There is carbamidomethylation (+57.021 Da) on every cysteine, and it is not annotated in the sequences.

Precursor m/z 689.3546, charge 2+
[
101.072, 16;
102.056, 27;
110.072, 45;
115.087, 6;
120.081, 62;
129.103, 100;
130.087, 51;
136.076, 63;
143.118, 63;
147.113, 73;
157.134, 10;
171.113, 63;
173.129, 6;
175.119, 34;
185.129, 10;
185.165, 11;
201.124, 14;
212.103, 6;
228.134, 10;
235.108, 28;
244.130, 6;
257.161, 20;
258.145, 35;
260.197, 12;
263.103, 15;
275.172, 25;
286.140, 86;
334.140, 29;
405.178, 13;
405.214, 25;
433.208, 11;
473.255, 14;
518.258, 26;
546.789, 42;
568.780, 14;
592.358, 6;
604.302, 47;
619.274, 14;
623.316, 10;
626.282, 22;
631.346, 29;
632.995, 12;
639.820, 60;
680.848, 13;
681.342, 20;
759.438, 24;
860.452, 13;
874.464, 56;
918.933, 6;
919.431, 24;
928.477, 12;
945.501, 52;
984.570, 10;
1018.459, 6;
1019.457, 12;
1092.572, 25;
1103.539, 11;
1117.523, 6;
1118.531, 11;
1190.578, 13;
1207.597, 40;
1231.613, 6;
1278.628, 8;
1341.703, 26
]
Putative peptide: VADFADKLNEQK
Estimated probability: 99%
Share of listed intensity explained: 76%
Order taken from the database: N9-E10
Interpreted peaks: 147.113 y1 | 275.172 y2 | 518.258 y4 | 631.346 y5 | 759.438 y6 | 874.464 y7 | 945.501 y8 | 473.255 y8^2 | 1092.572 y9 | 546.789 y9^2 | 1207.597 y10 | 604.302 y10^2 | 1278.628 y11 | 639.820 y11^2 | 171.113 b2 | 286.140 b3 | 433.208 b4 | 619.274 b6 | 860.452 b8 | 1103.539 b10 | 129.103 y1-18 | 130.087 y1-17 | 257.161 y2-18 | 928.477 y8-17 | 1190.578 y10-17 | 143.118 a2 | 258.145 a3 | 405.214 a4 | 680.848 precursor-17^2 | 228.134 internal-LN | 235.108 internal-DF-28 | 244.130 internal-DK | 263.103 internal-DF | 334.140 internal-ADF | 405.178 internal-ADFA | 101.072 Q immonium | 102.056 E immonium | 120.081 F immonium

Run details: Source organism: Homo sapiens. The sample: material: bladder tissue; method: LC-MS/MS, Q Exactive HF. For these spectra the fragmentation method was HCD.